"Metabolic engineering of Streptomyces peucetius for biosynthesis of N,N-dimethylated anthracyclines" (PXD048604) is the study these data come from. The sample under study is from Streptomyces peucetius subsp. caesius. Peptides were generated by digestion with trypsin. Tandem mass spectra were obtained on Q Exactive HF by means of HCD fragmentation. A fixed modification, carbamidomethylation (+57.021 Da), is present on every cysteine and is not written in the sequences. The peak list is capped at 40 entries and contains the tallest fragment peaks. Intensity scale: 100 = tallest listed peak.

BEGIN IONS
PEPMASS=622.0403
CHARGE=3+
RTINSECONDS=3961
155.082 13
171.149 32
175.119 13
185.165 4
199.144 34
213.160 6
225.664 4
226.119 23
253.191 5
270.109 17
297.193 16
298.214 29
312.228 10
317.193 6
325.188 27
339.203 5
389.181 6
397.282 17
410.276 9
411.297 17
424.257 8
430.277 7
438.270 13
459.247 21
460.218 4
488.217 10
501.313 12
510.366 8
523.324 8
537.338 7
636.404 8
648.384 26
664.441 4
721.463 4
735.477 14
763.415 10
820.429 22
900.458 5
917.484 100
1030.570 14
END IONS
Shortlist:
1. VVVVLPGAVLPGDFAIAAR	0.99
PTMs: none
Elemental formula: C88H146N22O22
Calculated mass: 1863.0982 Da
Error: +0.5 ppm
Share of listed intensity explained: 87%
Bond coverage: 15 of 18
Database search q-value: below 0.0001
Protein's organism: Streptomyces peucetius
Residues the ladder does not order: P6-G7
Ions assigned: y9 (917.484), b2 (199.144), a2 (171.149), b3 (298.214), internal PGAV (325.188), y6 (648.384), internal PGA (226.119), y8 (820.429), y9++ (459.247), internal PGD (270.109), internal VVVL (411.297), b4 (397.282), y10 (1030.570), b8 (735.477), y1 (175.119), internal PGAVL (438.270), internal PG (155.082), y5 (501.313), y7 (763.415), internal VVL (312.228), internal PGDFA (488.217), b5 (510.366), y4 (430.277), internal VL (213.160), y3 (317.193), y9-NH3 (900.458), internal LPGA (339.203), internal VL-CO (185.165), b7 (664.441)